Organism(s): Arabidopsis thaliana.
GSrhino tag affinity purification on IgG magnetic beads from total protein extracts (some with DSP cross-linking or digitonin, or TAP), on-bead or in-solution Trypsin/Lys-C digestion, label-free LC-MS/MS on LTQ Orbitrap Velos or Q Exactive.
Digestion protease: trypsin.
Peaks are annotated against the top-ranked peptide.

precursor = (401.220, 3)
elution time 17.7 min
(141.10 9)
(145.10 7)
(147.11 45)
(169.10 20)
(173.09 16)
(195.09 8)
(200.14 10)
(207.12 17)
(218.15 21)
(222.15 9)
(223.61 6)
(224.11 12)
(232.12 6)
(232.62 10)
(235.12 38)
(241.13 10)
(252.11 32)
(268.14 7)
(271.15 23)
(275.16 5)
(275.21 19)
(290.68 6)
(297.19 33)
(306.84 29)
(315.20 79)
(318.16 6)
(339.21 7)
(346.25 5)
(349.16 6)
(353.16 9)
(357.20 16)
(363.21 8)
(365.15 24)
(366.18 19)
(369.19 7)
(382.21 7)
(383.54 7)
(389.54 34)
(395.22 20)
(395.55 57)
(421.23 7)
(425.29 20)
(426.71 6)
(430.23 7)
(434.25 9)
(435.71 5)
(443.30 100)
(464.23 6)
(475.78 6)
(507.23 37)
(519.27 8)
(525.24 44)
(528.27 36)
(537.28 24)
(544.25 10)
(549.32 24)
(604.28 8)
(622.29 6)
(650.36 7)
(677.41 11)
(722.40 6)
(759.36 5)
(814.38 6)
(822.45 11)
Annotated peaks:
141.10	internal-PA-28
145.10	internal-TA-28
147.11	y1
169.10	internal-PA
173.09	internal-TA
195.09	internal-GH
200.14	internal-AK
207.12	internal-PH-28
222.15	y4^2
224.11	a3
235.12	internal-PH
252.11	b3
275.21	y2
290.68	y5^2
297.19	internal-PAK
339.21	y6^2
346.25	y3
353.16	b4
363.21	y10^3
395.22	precursor-18^3
395.55	precursor-17^3
425.29	y4-18
434.25	internal-HPAK
443.30	y4
464.23	b10^2
507.23	b6-18
519.27	b11-18^2
525.24	b6
528.27	b11^2
604.28	b7-18
622.29	b7
677.41	y6
759.36	b8
Top candidate: GGHTATPHPAKK
Match probability: 0.99
Alternatives: none found
Bonds covered: 9 of 11; Measured neutral mass: 1200.638 Da; Stretches of unproven order: A5-T6